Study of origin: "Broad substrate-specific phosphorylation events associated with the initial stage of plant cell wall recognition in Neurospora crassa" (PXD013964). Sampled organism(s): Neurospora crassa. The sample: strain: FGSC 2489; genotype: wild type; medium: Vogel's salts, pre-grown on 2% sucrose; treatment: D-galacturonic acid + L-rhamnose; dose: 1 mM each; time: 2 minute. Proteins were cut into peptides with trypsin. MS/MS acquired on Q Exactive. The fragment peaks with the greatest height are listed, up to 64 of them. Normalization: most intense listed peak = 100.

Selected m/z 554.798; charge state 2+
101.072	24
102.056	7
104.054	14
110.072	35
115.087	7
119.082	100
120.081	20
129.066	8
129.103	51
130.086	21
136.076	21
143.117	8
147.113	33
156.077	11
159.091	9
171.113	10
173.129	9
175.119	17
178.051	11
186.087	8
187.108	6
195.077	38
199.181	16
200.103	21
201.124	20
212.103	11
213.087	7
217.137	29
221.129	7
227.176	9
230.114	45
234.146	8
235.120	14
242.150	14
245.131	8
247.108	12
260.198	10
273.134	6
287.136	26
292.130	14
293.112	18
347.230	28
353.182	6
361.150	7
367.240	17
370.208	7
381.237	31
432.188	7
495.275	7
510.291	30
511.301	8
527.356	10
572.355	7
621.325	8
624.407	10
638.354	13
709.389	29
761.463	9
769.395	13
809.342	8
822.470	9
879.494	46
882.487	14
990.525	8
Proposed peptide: TQGLAQYSIK
How sure: 90%
Explained intensity: 41% | Cleavages seen: 8 of 9 | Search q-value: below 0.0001 | Neutral mass: 1107.581 Da
Assignments:
147.113,y1 +K
260.198,y2 +I
347.230,y3 +S
510.291,y4 +Y
638.354,y5 +Q
709.389,y6 +A
822.470,y7 +L
879.494,y8 +G
230.114,b2 +TQ
287.136,b3 +G
129.103,y1-H2O
130.086,y1-NH3
621.325,y5-NH3
990.525,y9-NH3
495.275,y9-H2O++
212.103,b2-H2O
213.087,b2-NH3
242.150,internal GLA
370.208,internal QGLA
101.072,immonium Q
136.076,immonium Y